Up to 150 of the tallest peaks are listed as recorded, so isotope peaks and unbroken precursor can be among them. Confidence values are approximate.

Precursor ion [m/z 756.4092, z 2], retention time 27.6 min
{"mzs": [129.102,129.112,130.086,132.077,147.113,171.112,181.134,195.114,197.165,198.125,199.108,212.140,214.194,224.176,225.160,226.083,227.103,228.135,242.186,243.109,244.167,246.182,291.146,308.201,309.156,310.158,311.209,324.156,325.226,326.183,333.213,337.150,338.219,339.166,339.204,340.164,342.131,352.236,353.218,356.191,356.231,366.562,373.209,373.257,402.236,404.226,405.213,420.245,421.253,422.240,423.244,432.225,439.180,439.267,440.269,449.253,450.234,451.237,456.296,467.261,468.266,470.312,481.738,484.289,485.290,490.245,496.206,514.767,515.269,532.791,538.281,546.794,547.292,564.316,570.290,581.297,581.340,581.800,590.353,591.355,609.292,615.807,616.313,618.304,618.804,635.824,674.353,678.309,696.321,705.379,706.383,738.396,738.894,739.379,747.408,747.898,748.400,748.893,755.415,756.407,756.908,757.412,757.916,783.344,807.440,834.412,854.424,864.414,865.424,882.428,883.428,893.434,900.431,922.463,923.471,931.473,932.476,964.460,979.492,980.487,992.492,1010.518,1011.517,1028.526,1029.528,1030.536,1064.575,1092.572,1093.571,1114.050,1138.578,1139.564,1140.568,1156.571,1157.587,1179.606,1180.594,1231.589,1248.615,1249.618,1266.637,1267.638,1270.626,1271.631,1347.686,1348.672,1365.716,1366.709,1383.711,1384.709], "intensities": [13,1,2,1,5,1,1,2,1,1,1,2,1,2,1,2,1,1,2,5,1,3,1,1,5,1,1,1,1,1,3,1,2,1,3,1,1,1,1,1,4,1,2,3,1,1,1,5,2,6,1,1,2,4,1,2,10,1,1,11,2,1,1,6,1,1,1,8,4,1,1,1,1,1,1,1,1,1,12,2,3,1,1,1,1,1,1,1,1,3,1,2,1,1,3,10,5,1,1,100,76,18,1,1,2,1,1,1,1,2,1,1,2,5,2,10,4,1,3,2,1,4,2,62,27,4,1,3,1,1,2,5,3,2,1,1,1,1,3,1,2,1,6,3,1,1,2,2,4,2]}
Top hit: KLNQPPEDGISSVK
Match confidence: 0.99
Molecular formula: C65H110N18O23 | Theoretical neutral mass: 1510.7991 Da | Bond coverage: 13 of 13 | Protein's organism: Homo sapiens | Neutral mass: 1510.804 Da | Order not fixed by the main ion series: none
Identified fragments: 756.407 [parent^2+] | 756.908 [parent^2+ isotope] | 1028.526 [y10] | 1029.528 [y10 isotope] | 757.412 [parent^2+ 2nd isotope] | 129.102 [y1-18] | 590.353 [y6] | 467.261 [b4-17] | 747.898 [parent-17^2+] | 931.473 [y9] | 514.767 [y10^2+] | 1270.626 [y12] | 484.289 [b4] | 147.113 [y1] | 748.400 [parent-17^2+ isotope] | 420.245 [y4] | 1139.564 [y11-17] | 922.463 [b8] | 243.109 [internal NQ] | 1010.518 [y10-18] | 1383.711 [y13] | 515.269 [y10^2+ isotope] | 932.476 [y9 isotope] | 356.231 [b3] | 1030.536 [y10 2nd isotope] | 246.182 [y2] | 1271.631 [y12 isotope] | 339.204 [b3-17] | 979.492 [b9] | 1092.572 [b10] | 333.213 [y3] | 747.408 [parent-18^2+] | 1248.615 [b12-18] | 1140.568 [y11-17 isotope] | 705.379 [y7] | 609.292 [internal PPEDGI] | 1365.716 [b13] | 439.180 [internal PPED] | 1384.709 [y13 isotope] | 338.219 [b3-18] | 242.186 [b2] | 130.086 [y1-17] | 1156.571 [y11] | 591.355 [y6 isotope] | 1011.517 [y10-18 isotope] | 1366.709 [b13 isotope] | 421.253 [y4 isotope] | 1266.637 [b12] | 923.471 [b8 isotope] | 1138.578 [y11-18] | 807.440 [b7] | 468.266 [b4-17 isotope] | 224.176 [b2-18] | 980.487 [b9 isotope] | 195.114 [internal PP] | 1249.618 [b12-18 isotope] | 356.191 [internal LNQ] | 834.412 [y8] | 1093.571 [b10 isotope] | 1348.672 [b13-17] | 1179.606 [b11] | 1347.686 [b13-18] | 546.794 [b10^2+] | 228.135 [internal LN] | 485.290 [b4 isotope] | 635.824 [y12^2+] | 496.206 [internal PPEDG] | 456.296 [a4] | 1267.638 [b12 isotope] | 490.245 [b9^2+] | 324.156 [internal PPE] | 581.297 [b11-18^2+] | 581.340 [b5] | 340.164 [internal NQP] | 706.383 [y7 isotope] | 570.290 [y11-17^2+] | 342.131 [internal PED] | 547.292 [b10^2+ isotope] | 225.160 [b2-17] | 757.916 [parent^2+ 3rd isotope] | 564.316 [b5-17] | 1064.575 [a10] | 674.353 [b13-18^2+] | 581.800 [b11-18^2+ isotope] | 481.738 [b9-17^2+] | 227.103 [internal PE] | 214.194 [a2] | 538.281 [b10-17^2+] | 402.236 [y4-18] | 171.112 [internal GI] | 404.226 [b7^2+] | 199.108 [internal PE-28]

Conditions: Origin (species): Homo sapiens. Dissociation method: HCD.